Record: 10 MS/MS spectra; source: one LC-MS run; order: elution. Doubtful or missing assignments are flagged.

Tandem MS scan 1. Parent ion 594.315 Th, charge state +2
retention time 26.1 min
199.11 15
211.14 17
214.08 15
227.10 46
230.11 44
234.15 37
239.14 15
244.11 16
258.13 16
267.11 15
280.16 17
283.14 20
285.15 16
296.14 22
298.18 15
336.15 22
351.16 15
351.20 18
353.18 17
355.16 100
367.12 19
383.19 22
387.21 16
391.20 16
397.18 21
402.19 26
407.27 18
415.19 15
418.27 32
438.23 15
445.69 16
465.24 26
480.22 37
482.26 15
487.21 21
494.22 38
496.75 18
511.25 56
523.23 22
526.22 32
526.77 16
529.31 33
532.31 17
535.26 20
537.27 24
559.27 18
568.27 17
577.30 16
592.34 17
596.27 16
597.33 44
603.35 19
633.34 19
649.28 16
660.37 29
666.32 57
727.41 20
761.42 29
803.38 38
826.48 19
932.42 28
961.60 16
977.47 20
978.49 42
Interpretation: PLSESAANALSK
How sure: likely, 80%
Peak assignments: 234.15 y2 | 418.27 y4 | 532.31 y5 | 603.35 y6 | 761.42 y8 | 211.14 b2 | 298.18 b3 | 537.27 y11-NH3++

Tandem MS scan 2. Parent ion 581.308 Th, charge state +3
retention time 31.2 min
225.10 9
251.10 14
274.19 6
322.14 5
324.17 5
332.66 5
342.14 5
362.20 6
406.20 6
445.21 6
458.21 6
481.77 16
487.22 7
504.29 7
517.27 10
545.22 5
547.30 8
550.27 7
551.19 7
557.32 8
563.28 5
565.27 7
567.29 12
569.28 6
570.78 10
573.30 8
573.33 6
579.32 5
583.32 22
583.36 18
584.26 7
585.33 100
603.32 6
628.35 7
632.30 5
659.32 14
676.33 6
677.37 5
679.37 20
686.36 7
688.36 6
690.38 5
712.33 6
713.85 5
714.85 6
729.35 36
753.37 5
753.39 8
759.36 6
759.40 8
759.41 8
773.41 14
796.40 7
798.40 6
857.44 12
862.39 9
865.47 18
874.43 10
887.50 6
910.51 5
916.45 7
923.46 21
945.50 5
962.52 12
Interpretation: SHVYTAILKPDNEVR
How sure: very likely, 90%
Peak assignments: 274.19 y2 | 517.27 y4 | 632.30 y5 | 729.35 y6 | 857.44 y7 | 628.35 y11++ | 759.41 y13++ | 225.10 b2 | 324.17 b3 | 487.22 b4 | 659.32 b6 | 712.33 y6-NH3 | 547.30 b10-NH3++

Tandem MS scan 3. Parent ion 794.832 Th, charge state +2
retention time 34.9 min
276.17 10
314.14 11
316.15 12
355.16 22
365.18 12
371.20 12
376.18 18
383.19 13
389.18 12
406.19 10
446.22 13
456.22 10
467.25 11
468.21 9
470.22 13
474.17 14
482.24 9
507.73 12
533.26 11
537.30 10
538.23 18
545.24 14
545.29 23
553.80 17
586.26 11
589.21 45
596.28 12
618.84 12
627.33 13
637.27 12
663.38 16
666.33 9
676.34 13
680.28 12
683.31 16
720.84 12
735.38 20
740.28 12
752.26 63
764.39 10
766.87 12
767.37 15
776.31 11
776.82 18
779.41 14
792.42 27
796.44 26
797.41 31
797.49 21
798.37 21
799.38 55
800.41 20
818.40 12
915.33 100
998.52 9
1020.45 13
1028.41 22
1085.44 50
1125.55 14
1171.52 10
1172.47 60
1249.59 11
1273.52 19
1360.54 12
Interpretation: LDSTSGLYYDC(cam)SAH
How sure: near certain, 99%
Peak assignments: 474.17 y4 | 589.21 y5 | 752.26 y6 | 915.33 y7 | 1028.41 y8 | 1085.44 y9 | 1172.47 y10 | 1273.52 y11 | 637.27 y11++ | 1360.54 y12 | 316.15 b3

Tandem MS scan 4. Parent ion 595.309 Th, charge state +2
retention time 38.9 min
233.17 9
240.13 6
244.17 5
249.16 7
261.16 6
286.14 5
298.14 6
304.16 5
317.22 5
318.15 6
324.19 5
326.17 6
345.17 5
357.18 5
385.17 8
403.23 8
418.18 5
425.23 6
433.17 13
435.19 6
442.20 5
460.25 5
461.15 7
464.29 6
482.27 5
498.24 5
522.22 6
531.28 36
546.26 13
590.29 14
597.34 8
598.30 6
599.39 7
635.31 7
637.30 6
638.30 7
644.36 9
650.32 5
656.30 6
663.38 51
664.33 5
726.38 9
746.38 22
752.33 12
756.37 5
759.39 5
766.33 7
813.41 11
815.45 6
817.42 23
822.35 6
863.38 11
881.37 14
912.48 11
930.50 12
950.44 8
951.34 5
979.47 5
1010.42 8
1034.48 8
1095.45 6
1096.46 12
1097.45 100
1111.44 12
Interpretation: (+26)-LAGYDIPAESK
How sure: toss-up, 40%
Peak assignments: 531.28 y5 | 644.36 y6 | 759.39 y7 | 979.47 y9 | 546.26 b5 | 345.17 y3-H2O

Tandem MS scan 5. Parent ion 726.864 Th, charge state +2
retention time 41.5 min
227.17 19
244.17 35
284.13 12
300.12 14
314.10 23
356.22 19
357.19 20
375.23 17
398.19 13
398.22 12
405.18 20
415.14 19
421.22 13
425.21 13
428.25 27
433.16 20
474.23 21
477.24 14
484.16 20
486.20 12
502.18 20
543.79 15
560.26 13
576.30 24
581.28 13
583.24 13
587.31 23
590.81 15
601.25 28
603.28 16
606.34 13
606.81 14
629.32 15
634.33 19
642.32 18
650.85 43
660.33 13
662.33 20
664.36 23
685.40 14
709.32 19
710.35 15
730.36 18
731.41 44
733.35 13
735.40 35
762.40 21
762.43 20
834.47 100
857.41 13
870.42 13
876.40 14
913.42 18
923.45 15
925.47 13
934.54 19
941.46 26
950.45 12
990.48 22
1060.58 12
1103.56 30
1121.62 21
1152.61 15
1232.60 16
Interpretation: N(deam)SETSVVAGYTVPK
How sure: very likely, 90%
Peak assignments: 244.17 y2 | 664.36 y6 | 735.40 y7 | 834.47 y8 | 1121.62 y11 | 433.16 b4 | 314.10 b3-H2O | 415.14 b4-H2O | 502.18 b5-H2O | 601.25 b6-H2O

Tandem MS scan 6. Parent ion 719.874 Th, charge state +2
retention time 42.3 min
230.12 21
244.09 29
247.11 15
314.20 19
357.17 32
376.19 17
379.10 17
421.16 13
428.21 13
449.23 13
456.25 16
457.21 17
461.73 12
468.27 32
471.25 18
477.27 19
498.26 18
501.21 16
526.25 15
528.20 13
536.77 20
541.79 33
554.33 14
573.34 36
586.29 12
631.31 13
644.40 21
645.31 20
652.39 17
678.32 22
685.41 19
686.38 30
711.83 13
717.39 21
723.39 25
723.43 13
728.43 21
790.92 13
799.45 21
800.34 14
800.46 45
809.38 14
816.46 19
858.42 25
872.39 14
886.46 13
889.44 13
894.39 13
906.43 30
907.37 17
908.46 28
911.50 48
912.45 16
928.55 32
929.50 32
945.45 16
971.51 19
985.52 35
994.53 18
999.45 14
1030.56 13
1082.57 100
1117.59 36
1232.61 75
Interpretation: DQLPGEFAIGHVR
How sure: near certain, 99%
Peak assignments: 468.27 y4 | 652.39 y6 | 799.45 y7 | 985.52 y9 | 1082.57 y10 | 541.79 y10++ | 244.09 b2 | 357.17 b3 | 456.25 y8-NH3++

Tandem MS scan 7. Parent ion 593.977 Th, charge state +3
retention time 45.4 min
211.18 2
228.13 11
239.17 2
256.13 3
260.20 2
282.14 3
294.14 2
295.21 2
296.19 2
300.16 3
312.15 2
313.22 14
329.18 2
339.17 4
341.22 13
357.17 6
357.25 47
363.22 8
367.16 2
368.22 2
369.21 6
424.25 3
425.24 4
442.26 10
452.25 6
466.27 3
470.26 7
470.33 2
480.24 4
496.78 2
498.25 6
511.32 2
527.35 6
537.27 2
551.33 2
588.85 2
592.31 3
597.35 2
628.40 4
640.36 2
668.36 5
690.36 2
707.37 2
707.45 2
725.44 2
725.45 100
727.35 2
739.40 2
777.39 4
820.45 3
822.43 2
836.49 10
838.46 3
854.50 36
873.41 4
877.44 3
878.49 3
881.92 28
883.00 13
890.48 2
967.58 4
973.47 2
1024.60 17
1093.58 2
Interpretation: LGLTGPGSPSVQN(deam)PTPTR
How sure: long shot, 25%
Lower-ranked matches: LGLTGPGSPSVQNPTPTR(cit), long shot, 5%
Peak assignments for the leading candidate: 442.26 b5 | 424.25 b5-H2O

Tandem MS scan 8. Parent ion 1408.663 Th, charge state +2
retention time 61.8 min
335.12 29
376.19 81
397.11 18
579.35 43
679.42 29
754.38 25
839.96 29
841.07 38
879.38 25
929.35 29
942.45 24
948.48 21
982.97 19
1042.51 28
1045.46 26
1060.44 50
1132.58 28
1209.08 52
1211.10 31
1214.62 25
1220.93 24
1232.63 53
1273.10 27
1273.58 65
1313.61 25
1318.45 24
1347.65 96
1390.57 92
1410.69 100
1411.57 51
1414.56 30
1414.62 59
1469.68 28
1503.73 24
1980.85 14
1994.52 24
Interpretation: IASPPIVASC(triox)YYGVDTPSSEELISNR
How sure: long shot, 35%
Peak assignments: 376.19 y3 | 1347.65 y12 | 1503.73 y14 | 1980.85 y17 | 1273.10 y23++ | 579.35 b6 | 1313.61 b12 | 1469.68 b14

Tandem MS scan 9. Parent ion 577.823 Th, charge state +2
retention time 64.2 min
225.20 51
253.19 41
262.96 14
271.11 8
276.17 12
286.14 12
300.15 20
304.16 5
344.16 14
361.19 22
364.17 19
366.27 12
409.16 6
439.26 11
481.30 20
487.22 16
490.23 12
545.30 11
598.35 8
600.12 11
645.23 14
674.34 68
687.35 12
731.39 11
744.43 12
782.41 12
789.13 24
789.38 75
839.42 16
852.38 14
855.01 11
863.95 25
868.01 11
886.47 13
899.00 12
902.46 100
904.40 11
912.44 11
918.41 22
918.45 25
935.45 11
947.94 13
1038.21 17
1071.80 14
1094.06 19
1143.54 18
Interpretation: (+26)-LLLDAIEGER
How sure: very likely, 85%
Peak assignments: 304.16 y2 | 361.19 y3 | 490.23 y4 | 674.34 y6 | 789.38 y7 | 902.46 y8 | 253.19 b2 | 366.27 b3 | 481.30 b4 | 344.16 y3-NH3 | 225.20 a2 | 300.15 internal-LDA

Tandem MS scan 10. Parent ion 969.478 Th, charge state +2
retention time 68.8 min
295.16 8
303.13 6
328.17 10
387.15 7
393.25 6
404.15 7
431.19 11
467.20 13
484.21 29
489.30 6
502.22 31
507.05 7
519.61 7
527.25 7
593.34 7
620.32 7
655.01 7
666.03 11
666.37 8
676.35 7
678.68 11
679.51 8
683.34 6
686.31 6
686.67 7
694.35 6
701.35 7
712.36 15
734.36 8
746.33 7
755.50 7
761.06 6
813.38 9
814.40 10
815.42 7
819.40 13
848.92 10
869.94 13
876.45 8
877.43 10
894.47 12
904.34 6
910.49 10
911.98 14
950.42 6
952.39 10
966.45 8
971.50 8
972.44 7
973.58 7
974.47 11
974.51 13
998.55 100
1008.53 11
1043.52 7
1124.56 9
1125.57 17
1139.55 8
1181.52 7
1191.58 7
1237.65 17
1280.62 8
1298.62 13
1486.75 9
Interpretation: QSQSAPLTVEEQIMTIY
How sure: very likely, 85%
Peak assignments: 295.16 y2 | 527.25 y4 | 431.19 b4 | 502.22 b5 | 712.36 b7 | 1298.62 b12 | 484.21 b5-H2O | 694.35 b7-H2O | 894.47 b9-H2O | 1280.62 b12-H2O | 303.13 internal-SQS | 387.15 internal-EEQ

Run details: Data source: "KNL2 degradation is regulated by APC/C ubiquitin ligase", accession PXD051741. Taxon: Arabidopsis thaliana. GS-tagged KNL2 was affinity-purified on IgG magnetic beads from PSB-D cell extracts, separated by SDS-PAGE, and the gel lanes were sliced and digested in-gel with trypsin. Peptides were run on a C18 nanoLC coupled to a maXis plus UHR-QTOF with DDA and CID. Experimental condition: extract: IgG bead affinity purification, in-gel tryptic digest. Enzyme used for proteolysis: trypsin. For these measurements the instrument was maXis.